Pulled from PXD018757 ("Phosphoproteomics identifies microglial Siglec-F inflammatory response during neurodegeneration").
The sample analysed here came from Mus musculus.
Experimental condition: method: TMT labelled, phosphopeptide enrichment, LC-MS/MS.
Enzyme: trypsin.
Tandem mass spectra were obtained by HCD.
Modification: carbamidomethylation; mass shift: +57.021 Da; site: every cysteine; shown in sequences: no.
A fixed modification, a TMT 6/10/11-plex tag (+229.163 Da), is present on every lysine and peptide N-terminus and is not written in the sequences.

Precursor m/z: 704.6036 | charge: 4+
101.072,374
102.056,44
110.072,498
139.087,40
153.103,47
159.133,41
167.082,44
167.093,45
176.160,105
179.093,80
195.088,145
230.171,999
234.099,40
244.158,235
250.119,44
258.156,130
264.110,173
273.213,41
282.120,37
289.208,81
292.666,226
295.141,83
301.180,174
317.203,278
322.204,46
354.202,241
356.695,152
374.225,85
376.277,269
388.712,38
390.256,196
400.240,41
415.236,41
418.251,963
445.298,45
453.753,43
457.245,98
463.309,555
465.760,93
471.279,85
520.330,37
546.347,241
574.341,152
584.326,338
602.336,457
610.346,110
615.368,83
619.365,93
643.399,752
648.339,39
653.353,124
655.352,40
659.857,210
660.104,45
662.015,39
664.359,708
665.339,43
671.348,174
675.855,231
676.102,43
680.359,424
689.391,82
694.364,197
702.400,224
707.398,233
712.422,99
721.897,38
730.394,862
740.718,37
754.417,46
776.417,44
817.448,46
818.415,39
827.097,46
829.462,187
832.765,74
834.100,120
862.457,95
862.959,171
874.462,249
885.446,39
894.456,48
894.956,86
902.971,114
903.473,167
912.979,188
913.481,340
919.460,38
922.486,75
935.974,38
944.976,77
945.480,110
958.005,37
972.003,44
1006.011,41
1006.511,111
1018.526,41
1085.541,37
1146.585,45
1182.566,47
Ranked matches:
- STPSQVTSEEKDGHS(ph)PM(ox)SK 99%
Mods: phosphorylation on S15 and oxidation on M17 | Theoretical neutral mass: 2814.3715 Da | Share of listed intensity explained: 62% | Measured neutral mass: 2814.385 Da
Ions assigned: 230.171 is cleaved tag; 418.251 is b2; 730.394 is b5; 643.399 is y4-CH4SO; 463.309 is y2; 110.072 is imm(H); 602.336 is b4; 101.072 is imm(Q); 913.481 is b7-NH3; 584.326 is b4-H2O; 317.203 is b1; 376.277 is y1; 874.462 is b12++; 354.202 is y4++; 546.347 is y3-CH4SO; 707.398 is y4; 702.400 is a5; 390.256 is a2; 829.462 is b6; 903.473 is b13++ iso1; 574.341 is a4; 195.088 is internal-GH; 902.971 is b13++; 610.346 is y3; 945.480 is y13-H3PO4++ iso1; 457.245 is y6-H3PO4++; 894.956 is b13-NH3++ iso1; 689.391 is y4-H2O; 289.208 is a1; 944.976 is y13-H3PO4++; 894.456 is b13-NH3++; 322.204 is y4-CH4SO++; 167.093 is internal-GH-CO; 1146.585 is b9; 445.298 is y2-H2O; 102.056 is imm(E); 776.417 is y5-H3PO4; 1006.011 is b15-H3PO4++; 400.240 is b2-H2O; 721.897 is y9-H3PO4++; 388.712 is y5-H3PO4++